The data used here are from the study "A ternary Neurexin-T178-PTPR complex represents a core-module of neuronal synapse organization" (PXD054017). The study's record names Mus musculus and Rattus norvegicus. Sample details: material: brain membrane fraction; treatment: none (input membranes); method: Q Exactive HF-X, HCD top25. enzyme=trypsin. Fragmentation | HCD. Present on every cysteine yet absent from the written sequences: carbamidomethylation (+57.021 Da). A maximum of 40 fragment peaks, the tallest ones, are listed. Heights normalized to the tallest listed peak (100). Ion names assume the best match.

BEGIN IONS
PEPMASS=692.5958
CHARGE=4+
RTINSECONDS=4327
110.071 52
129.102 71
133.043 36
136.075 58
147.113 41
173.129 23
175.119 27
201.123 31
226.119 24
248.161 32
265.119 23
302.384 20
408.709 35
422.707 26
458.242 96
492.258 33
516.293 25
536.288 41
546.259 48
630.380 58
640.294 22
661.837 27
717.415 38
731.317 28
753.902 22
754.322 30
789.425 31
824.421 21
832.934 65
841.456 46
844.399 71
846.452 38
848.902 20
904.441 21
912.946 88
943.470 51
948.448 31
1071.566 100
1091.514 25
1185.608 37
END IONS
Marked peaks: H immonium = 110.071; y(1)-18 = 129.102; C(cam) immonium = 133.043; y(1) = 147.113; b(2)-18 = 226.119; y(2) = 248.161; b(7)^2 = 422.707; y(10)^2 = 536.288; y(6) = 630.380; y(12)^2 = 661.837; y(7) = 717.415; b(6) = 731.317; y(14)^2 = 753.902; y(15)^2 = 789.425; y(16)-17^2 = 824.421; y(16)^2 = 832.934; b(7) = 844.399; y(8) = 846.452; b(15)^2 = 848.902; y(17)-17^2 = 904.441; y(17)^2 = 912.946; b(8) = 943.470; y(10) = 1071.566; y(11) = 1185.608
Top candidate: [+27.9949]-SKDKEDLVCSAALHNPQESPATLTK, 0.35; SK[+27.9949]DKEDLVCSAALHNPQESPATLTK, 0.20; SKDK[+27.9949]EDLVCSAALHNPQESPATLTK, 0.20; S[+27.9949]KDKEDLVCSAALHNPQESPATLTK, 0.10
Taxon: Mus musculus
Precursor neutral mass: 2766.354 Da